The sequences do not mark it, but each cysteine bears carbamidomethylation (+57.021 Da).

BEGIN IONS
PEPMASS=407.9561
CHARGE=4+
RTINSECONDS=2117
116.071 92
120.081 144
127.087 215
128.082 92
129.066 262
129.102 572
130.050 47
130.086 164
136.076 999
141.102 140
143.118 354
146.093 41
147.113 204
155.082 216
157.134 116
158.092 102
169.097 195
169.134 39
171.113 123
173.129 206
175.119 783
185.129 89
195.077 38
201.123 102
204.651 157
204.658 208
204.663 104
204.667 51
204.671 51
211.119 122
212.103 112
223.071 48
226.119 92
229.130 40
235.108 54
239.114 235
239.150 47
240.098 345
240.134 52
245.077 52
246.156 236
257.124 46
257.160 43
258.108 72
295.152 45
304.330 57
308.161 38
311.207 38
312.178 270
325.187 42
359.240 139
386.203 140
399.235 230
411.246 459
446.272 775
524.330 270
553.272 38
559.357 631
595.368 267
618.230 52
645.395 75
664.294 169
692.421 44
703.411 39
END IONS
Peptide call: KQEYDESGPAIVHR
How sure: high, 99%
Chemical formula: C70H109N21O24
Calculated monoisotopic mass: 1627.7954 Da
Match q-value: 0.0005
Order not fixed by the main ion series: K1-Q2, Y4-D5, E6-G8
Annotated peaks:
  136.08 imm Y
  158.09 y1-NH3
  175.12 y1
  226.12 int. GPA
  239.15 b2-H2O
  240.13 b2-NH3
  257.16 b2
  295.15 y2-NH3
  312.18 y2
  386.20 b3
  411.25 y3
  524.33 y4
  595.37 y5
  664.29 b5
  692.42 y6

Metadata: Digest: trypsin. Mass spectrometer used: Q Exactive.